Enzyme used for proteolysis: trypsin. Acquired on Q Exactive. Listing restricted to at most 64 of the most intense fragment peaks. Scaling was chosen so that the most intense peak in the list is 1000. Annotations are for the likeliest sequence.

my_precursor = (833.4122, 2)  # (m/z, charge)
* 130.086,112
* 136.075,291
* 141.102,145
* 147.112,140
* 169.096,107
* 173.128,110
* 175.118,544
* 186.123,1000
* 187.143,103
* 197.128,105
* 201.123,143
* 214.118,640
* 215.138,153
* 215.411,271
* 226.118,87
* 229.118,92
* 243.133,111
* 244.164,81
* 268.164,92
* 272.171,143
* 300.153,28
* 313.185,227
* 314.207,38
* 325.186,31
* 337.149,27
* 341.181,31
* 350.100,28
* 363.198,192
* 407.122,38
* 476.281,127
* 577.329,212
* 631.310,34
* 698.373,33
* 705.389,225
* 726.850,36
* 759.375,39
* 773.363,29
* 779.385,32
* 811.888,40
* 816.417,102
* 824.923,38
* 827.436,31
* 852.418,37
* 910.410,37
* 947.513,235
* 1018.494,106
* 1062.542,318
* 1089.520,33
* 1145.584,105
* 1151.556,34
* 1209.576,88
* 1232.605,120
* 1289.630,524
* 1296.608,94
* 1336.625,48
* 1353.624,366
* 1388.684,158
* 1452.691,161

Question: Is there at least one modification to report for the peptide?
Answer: Yep: oxidation on M6.

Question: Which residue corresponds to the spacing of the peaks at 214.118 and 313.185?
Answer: The difference is 99.067, which corresponds to valine (V), residue mass 99.068.

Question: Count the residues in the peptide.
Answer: The peptide has 15 residues.

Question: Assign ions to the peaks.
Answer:
| m/z | ion |
|---|---|
| 175.118 | y1 +R |
| 363.198 | y3 +TS |
| 476.281 | y4 +L |
| 577.329 | y5 +T |
| 705.389 | y6 +Q |
| 947.513 | y8 +LE |
| 1062.542 | y9 +D |
| 1209.576 | y10 +M(+15.99) |
| 1296.608 | y11 +S |
| 1353.624 | y12 +G |
| 1452.691 | y13 +V |
| 726.850 | y13++ |
| 214.118 | b2 +NV |
| 313.185 | b3 +V |
| 816.417 | y7-H2O |
| 1145.584 | y10-CH4SO |
| 1232.605 | y11-CH4SO |
| 1289.630 | y12-CH4SO |
| 186.123 | a2 |
| 187.143 | TL-CO internal |
| 197.128 | TL-H2O internal |
| 201.123 | DL-CO internal |
| 215.138 | TL internal |
| 229.118 | DL internal |
| 243.133 | LE internal |
| 350.100 | SM(+15.99)D internal |
| 407.122 | GSM(+15.99)D internal |

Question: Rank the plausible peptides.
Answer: NVVGSM(+15.99)DLEQTLTSR
Match confidence: confident, 99%

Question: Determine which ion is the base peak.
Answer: The ion at m/z 186.123 is a2, corresponding to the first 2 residues (NV), charge 1+, minus CO.

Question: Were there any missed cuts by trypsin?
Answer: No missed cleavages.

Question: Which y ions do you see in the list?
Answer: y1, y3, y4, y5, y6, y8, y9, y10, y11, y12 and y13.

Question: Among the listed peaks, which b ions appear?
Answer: b2 and b3.